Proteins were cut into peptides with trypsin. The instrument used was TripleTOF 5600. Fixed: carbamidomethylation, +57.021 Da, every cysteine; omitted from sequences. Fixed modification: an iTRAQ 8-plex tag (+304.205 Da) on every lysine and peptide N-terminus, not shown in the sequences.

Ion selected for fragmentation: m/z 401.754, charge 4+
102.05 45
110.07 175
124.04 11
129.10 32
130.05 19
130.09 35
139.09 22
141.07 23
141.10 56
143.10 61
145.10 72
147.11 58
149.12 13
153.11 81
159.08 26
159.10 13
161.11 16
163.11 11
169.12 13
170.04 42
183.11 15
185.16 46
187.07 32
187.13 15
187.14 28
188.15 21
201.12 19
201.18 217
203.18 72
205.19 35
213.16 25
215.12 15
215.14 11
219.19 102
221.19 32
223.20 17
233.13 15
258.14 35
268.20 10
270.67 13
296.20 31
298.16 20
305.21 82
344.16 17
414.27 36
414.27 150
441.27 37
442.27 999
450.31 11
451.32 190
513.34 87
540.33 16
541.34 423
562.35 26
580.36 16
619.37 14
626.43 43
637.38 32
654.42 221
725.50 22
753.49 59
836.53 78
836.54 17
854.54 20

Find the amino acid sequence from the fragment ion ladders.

Precursor: m/z 401.754; charge: 4+; neutral mass: 1602.987 Da.

y ions read from the C-terminal end; the starting point is water plus a proton (19.018):
y1 451.32: +432.30 = K(+304.21)
y2 580.36: +129.04 = E
y3 637.38: +57.02 = G
Whole peptide (MH+) minus the last y ion: 966.61 = a gap that this step does not resolve

The b ladder begins at 1.007 (a proton) and is read from the N-terminus:
b1 442.27: +441.26 = H with the terminal +304.21
b2 541.34: +99.07 = V
b3 654.42: +113.08 = L/I
b4 753.49: +99.07 = V
b5 854.54: +101.05 = T

b 854.54 plus y 637.38 differs from the neutral mass plus two protons by 113.08 = L/I

The peptide comes out as HVLVTLGEK, calculated mass 1602.992 Da. The ladders do not distinguish L from I.

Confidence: 99%
Peak labels: 451.32 (y1); 580.36 (y2); 637.38 (y3); 442.27 (b1); 541.34 (b2); 654.42 (b3); 753.49 (b4); 854.54 (b5); 562.35 (y2-18); 619.37 (y3-18); 836.53 (b5-18); 414.27 (a1); 513.34 (a2); 626.43 (a3); 725.50 (a4); 159.08 (GE-28 internal); 183.11 (VT-18 internal); 185.16 (VL-28 internal); 187.07 (GE internal); 187.14 (TL-28 internal); 201.12 (VT internal); 213.16 (VL internal); 215.14 (TL internal); 102.05 (imm(E)); 110.07 (imm(H)); 305.21 (cleaved tag)